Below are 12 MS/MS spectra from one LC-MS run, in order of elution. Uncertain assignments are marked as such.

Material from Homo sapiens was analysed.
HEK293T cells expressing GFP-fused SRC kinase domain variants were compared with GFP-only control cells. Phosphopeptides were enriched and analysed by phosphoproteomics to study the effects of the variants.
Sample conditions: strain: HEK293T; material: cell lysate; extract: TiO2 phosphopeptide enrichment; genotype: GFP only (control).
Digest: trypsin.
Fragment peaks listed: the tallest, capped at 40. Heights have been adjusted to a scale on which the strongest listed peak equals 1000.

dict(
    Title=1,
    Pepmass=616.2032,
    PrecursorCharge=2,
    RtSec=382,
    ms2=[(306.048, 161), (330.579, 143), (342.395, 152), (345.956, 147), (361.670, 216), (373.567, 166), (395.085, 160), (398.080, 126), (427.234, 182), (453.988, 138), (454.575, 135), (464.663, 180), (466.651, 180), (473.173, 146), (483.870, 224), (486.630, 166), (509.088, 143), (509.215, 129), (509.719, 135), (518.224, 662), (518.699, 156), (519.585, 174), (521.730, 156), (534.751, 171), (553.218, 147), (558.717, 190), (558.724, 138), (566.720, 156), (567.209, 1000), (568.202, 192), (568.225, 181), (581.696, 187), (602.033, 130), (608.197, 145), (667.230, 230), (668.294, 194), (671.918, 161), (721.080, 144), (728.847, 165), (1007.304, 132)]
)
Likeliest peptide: HSC[Carbamidomethyl]S[Phospho]GSS[Phospho]PPR, less likely, 15%; HSC[Carbamidomethyl]SGS[Phospho]S[Phospho]PPR, less likely, 15%; HS[Phospho]C[Carbamidomethyl]SGSS[Phospho]PPR, less likely, 10%; HSC[Carbamidomethyl]S[Phospho]GS[Phospho]SPPR, less likely, 5%; another sequence or form, about even, 55%
The doubt is over which residue is modified.
Observed mass: 1230.392 Da
Peak labels (top candidate): 567.21 = prec-H3PO4++; 1007.30 = y8

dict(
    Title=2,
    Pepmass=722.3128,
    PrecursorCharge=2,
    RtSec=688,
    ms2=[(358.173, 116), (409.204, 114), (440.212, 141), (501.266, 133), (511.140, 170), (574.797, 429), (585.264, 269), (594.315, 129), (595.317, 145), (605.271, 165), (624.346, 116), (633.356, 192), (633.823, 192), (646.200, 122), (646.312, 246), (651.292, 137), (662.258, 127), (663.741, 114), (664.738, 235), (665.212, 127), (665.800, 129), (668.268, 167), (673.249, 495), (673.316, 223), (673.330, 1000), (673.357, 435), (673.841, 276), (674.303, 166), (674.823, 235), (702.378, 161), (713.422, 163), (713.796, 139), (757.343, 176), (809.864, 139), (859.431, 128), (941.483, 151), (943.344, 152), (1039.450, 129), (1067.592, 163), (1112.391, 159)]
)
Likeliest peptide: FQEAKGDS[Phospho]PQEK, highly likely, 90%
Modifications: phosphorylation on S8; Monoisotopic mass: 1442.6079 Da; Taxon: Homo sapiens; Observed mass: 1442.611 Da; Residues the ladder does not order: F1-E3, A4-D7, P9-K12
Peak labels: 501.27 = y4; 668.27 = y5; 673.32 = prec-H3PO4++; 713.80 = prec-NH3++; 941.48 = y9-H3PO4; 943.34 = b8; 1039.45 = y9

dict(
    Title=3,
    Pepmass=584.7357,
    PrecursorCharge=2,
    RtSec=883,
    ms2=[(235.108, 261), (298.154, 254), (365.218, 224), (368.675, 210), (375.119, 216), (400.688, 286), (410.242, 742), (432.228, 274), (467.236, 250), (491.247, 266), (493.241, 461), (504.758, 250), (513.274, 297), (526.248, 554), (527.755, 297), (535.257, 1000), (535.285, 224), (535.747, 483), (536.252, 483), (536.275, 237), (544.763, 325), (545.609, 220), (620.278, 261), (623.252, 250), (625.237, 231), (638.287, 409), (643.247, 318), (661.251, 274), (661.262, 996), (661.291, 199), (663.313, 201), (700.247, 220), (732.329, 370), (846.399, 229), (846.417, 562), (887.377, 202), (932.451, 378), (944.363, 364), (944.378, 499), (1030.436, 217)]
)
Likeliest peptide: SHSFSDPS[Phospho]PK, highly likely, 90%
Modifications: phosphorylation on S8; Monoisotopic mass: 1167.4598 Da; Observed mass: 1167.457 Da; Residues the ladder does not order: S1-H2, S3-S5, P7-K10
Peak labels: 410.24 = y4-H3PO4; 535.75 = prec-H3PO4++; 536.25 = prec-H3PO4++ isotope; 623.25 = y5; 643.25 = b6-H2O; 661.26 = b6; 846.40 = y8-H3PO4; 944.38 = y8

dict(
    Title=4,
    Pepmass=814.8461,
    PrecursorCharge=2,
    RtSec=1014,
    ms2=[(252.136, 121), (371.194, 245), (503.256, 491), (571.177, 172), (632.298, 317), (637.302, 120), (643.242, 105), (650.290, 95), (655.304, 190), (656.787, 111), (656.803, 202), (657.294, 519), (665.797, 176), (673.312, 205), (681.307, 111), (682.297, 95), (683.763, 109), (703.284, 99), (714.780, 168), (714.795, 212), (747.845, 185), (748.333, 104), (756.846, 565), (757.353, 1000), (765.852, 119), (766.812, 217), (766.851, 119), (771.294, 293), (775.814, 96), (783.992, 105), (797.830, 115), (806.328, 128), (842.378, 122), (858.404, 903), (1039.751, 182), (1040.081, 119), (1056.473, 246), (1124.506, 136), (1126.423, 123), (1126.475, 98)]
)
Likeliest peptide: TVSTS[Phospho]SQPEENVDR, less likely, 30%; TVST[Phospho]SSQPEENVDR, less likely, 25%; TVSTSS[Phospho]QPEENVDR, less likely, 20%; TVS[Phospho]TSSQPEENVDR, less likely, 10%
The doubt is over which residue is modified.
Taxon: Homo sapiens; Observed mass: 1627.678 Da
Peak labels (top candidate): 371.19 = b4-H2O; 503.26 = y4; 632.30 = y5; 643.24 = b6; 665.80 = y12-H3PO4++; 673.31 = b7-H3PO4; 714.78 = y12++; 765.85 = prec-H3PO4++; 771.29 = b7; 806.33 = prec-NH3++; 858.40 = y7; 1056.47 = y9-NH3; 1126.42 = b10

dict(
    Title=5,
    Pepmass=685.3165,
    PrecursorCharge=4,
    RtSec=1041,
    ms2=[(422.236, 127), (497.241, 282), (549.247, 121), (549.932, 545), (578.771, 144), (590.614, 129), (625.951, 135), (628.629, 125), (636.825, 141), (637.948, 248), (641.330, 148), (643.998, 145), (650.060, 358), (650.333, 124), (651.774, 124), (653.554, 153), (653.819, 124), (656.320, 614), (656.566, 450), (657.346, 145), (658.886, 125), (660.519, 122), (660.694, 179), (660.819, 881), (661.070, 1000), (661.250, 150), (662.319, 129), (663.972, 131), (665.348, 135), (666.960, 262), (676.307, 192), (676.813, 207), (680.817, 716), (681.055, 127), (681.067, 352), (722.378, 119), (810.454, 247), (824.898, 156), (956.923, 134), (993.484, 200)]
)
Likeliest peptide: ERPVQSLKTS[Phospho]RDTS[Phospho]PSSGSAVSSSK, less likely, 20%; ERPVQSLKT[Phospho]SRDTS[Phospho]PSSGSAVSSSK, less likely, 10%; ERPVQSLKTSRDT[Phospho]S[Phospho]PSSGSAVSSSK, less likely, 5%; ERPVQS[Phospho]LKTSRDTS[Phospho]PSSGSAVSSSK, less likely, 5%; another sequence or form, about even, 60%
The doubt is over which residue is modified.
Observed mass: 2737.237 Da
Peak labels (top candidate): 497.24 = y11++; 660.82 = prec-H3PO4++++; 661.07 = prec-H3PO4++++ isotope; 665.35 = y7; 680.82 = prec-H2O++++; 681.06 = prec-NH3++++; 681.07 = prec-H2O++++ isotope; 722.38 = y8; 810.45 = b7; 956.92 = b16-NH3++; 993.48 = y11

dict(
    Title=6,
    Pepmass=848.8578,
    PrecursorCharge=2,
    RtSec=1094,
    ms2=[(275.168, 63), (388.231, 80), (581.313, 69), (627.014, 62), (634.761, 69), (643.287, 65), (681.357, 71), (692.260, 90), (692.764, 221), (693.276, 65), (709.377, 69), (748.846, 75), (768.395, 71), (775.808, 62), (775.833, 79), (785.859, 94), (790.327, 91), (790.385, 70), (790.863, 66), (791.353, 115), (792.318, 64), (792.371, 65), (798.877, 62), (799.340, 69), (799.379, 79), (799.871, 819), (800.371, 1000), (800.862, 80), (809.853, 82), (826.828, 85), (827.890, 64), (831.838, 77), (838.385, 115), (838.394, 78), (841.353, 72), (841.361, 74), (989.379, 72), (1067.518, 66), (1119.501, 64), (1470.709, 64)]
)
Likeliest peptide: LSLHEEEGS[Phospho]SGSEQK, less likely, 35%; LSLHEEEGSSGS[Phospho]EQK, less likely, 30%; LSLHEEEGSS[Phospho]GSEQK, less likely, 25%
The doubt is over which residue is modified.
Taxon: Homo sapiens; Observed mass: 1695.701 Da
Peak labels (top candidate): 692.26 = y12++; 775.81 = b14++; 792.32 = y14++; 799.87 = prec-H3PO4++; 800.37 = prec-H3PO4++ isotope; 838.39 = b7

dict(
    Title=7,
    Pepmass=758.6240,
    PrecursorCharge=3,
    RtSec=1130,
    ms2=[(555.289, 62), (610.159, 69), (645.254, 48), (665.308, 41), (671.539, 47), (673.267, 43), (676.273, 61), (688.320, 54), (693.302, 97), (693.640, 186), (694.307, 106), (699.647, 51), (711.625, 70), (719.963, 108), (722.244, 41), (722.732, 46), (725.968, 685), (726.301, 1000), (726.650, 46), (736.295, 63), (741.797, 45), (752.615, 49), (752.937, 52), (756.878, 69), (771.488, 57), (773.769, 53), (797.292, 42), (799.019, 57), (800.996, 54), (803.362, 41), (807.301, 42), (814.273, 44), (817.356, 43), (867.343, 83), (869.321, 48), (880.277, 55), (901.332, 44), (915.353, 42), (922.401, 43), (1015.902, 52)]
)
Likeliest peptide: [Gln->pyro-Glu]-QRGS[Phospho]ETGSETHES[Phospho]DLAPSDK, less likely, 15%; [Gln->pyro-Glu]-QRGS[Phospho]ETGSET[Phospho]HESDLAPSDK, less likely, 5%; [Gln->pyro-Glu]-QRGSETGS[Phospho]ETHES[Phospho]DLAPSDK, less likely, 5%; [Gln->pyro-Glu]-QRGSET[Phospho]GSETHES[Phospho]DLAPSDK, less likely, 5%; another sequence or form, more likely than not, 70%
The doubt is over which residue is modified.
Observed mass: 2272.850 Da
Peak labels (top candidate): 722.24 = b6; 725.97 = prec-H3PO4+++; 726.30 = prec-H3PO4+++ isotope; 752.62 = prec-H2O+++; 752.94 = prec-NH3+++; 773.77 = b14-H3PO4++

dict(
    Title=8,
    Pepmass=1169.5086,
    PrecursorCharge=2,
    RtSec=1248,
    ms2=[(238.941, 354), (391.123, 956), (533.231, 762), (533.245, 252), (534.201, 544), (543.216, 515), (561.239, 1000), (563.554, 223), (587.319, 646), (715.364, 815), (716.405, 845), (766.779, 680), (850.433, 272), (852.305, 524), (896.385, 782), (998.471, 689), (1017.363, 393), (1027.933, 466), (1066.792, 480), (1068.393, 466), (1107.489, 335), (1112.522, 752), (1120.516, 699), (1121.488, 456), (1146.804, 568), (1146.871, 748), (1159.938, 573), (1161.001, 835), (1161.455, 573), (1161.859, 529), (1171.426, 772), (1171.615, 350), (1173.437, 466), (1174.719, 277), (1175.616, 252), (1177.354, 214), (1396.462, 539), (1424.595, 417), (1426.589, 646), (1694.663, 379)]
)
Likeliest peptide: NEM[Oxidation]GIPQQTTS[Phospho]PENAGPQNTK, more likely than not, 80%; NEM[Oxidation]GIPQQTT[Phospho]SPENAGPQNTK, less likely, 10%; another sequence or form, less likely, 10%
The doubt is over which residue is modified.
Taxon: Homo sapiens; Observed mass: 2337.003 Da
Peak labels (top candidate): 391.12 = b3; 533.23 = a5; 543.22 = b5-H2O; 561.24 = b5; 587.32 = y5; 715.36 = y7; 896.39 = b8-H2O; 1120.52 = prec-H3PO4++; 1161.00 = prec-NH3++; 1424.60 = y13; 1694.66 = b15

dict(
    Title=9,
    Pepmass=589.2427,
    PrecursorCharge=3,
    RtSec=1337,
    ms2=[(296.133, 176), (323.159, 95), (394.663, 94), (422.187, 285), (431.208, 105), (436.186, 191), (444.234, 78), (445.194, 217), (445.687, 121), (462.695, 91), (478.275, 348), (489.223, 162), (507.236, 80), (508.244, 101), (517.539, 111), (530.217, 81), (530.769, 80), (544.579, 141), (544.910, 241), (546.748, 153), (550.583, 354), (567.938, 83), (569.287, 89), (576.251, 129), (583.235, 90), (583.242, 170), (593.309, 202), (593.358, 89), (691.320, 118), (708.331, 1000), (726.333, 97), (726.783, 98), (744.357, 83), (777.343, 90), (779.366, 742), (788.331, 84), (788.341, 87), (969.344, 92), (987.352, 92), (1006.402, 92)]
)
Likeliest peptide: QHS[Phospho]PGSADSLSNDSQR, less likely, 25%; QHSPGSADSLS[Phospho]NDSQR, less likely, 15%; QHSPGSADSLSNDS[Phospho]QR, less likely, 10%; QHSPGSADS[Phospho]LSNDSQR, less likely, 5%; another sequence or form, about even, 45%
The doubt is over which residue is modified.
Observed mass: 1764.706 Da
Peak labels (top candidate): 489.22 = b5-H3PO4; 546.75 = y10++; 576.25 = b6-H3PO4; 583.24 = prec-H2O+++

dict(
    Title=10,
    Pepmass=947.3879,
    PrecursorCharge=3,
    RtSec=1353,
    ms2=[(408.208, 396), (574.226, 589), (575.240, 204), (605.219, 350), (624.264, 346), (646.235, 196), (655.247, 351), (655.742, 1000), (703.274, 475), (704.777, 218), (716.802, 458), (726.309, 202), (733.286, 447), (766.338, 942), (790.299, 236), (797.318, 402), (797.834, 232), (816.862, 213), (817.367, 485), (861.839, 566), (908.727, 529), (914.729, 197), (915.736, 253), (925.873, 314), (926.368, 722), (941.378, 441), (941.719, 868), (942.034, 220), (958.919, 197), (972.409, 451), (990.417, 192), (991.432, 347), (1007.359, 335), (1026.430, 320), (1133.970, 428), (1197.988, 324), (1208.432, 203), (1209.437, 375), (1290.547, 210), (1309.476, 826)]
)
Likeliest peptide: ENMAQESSIQEQGVTSNTS[Phospho]DSESSSK, about even, 55%; ENMAQESSIQEQGVTSNT[Phospho]SDSESSSK, less likely, 25%; ENMAQESSIQEQGVTSNTSDS[Phospho]ESSSK, less likely, 15%
The doubt is over which residue is modified.
Observed mass: 2839.142 Da
Peak labels (top candidate): 408.21 = y4; 574.23 = b5; 646.24 = y12-H2O++; 655.25 = y12++; 703.27 = b6; 704.78 = y13++; 733.29 = y14++; 790.30 = b7; 797.32 = y15++; 861.84 = y16++; 914.73 = prec-H3PO4+++; 925.87 = y17++; 941.38 = prec-H2O+++; 941.72 = prec-NH3+++; 972.41 = b9-H2O; 990.42 = b9; 1007.36 = y9; 1133.97 = y21++; 1197.99 = y22++; 1208.43 = y11; 1309.48 = y12

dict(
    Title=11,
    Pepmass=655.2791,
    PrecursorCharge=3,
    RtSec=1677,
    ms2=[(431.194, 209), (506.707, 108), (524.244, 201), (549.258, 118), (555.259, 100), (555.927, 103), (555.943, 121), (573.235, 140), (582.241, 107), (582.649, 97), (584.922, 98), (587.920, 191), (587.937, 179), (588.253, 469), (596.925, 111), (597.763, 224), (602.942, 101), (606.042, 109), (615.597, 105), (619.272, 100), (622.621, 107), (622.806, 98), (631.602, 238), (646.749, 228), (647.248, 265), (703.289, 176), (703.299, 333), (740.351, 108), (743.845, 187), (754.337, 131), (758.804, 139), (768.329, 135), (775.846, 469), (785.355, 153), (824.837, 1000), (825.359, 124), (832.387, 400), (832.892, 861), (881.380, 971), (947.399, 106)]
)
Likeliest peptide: AMLDQLM[Oxidation]GTS[Phospho]RDGDTTR, about even, 50%; AMLDQLM[Oxidation]GT[Phospho]SRDGDTTR, less likely, 20%; AMLDQLM[Oxidation]GTSRDGDT[Phospho]TR, less likely, 10%; AMLDQLM[Oxidation]GTSRDGDTT[Phospho]R, less likely, 10%
The doubt is over which residue is modified.
Taxon: Homo sapiens; Observed mass: 1962.815 Da
Peak labels (top candidate): 431.19 = b4; 524.24 = y10-H3PO4++; 549.26 = y5; 573.24 = y10++; 587.92 = y15+++; 597.76 = y11-H3PO4++; 622.62 = prec-H3PO4+++; 631.60 = y16+++; 646.75 = y11++; 647.25 = y11++ isotope; 703.29 = y12++; 758.80 = y13-NH3++; 775.85 = y14-H3PO4++; 824.84 = y14++; 832.39 = y15-H3PO4++; 881.38 = y15++

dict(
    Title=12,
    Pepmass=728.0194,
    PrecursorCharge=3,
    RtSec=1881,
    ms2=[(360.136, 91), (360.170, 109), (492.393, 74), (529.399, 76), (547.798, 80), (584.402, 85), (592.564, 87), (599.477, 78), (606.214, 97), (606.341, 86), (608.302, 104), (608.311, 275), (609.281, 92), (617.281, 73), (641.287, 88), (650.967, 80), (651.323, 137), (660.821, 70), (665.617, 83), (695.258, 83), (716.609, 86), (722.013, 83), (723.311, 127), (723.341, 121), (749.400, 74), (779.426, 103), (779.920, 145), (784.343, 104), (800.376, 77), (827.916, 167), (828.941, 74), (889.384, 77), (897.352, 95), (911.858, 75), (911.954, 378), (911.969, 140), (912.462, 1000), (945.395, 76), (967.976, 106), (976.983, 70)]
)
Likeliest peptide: TEEPAPIPISHSATS[Phospho]PPGSVK, about even, 40%; TEEPAPIPISHSAT[Phospho]SPPGSVK, less likely, 5%; another sequence or form, about even, 55%
The doubt is over which residue is modified.
Observed mass: 2181.036 Da
Peak labels (top candidate): 360.14 = b3; 608.31 = y18+++; 651.32 = y19+++; 722.01 = prec-H2O+++; 827.92 = y16++; 911.95 = y18++; 912.46 = y10-H3PO4; 967.98 = y19-NH3++